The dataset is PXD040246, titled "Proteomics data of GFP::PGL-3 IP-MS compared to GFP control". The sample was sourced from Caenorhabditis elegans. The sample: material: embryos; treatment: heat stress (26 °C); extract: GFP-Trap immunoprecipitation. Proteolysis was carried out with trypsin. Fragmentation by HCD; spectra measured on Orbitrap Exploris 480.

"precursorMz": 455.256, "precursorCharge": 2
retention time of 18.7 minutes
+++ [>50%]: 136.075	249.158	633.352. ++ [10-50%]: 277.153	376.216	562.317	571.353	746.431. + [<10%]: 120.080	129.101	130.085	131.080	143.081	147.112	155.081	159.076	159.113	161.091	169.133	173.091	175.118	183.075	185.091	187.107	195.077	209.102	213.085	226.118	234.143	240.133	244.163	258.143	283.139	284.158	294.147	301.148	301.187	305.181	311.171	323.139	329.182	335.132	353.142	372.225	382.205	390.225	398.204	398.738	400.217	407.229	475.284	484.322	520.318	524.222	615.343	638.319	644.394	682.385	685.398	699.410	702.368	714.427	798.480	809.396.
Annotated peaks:
y1-H2O: 129.101
y1-NH3: 130.085
internal AS-CO: 131.080
immonium Y: 136.075
internal AA: 143.081
y1: 147.112
internal AS: 159.076
internal SV-CO: 159.113
internal SV: 187.107
y2: 234.143
internal ASV-H2O: 240.133
a2: 249.158
internal ASV: 258.143
b2: 277.153
y3: 305.181
internal ASVA: 329.182
y4: 376.216
y5: 475.284
y6: 562.317
y7-H2O: 615.343
y7: 633.352
y8: 746.431
Ranked matches:
  YLASVAASK | confident
Modifications: none | Calculated mass: 908.4967 Da | Backbone bonds with an ion: 8 of 8 | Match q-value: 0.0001 | Precursor neutral mass: 908.497 Da | Order taken from the database: none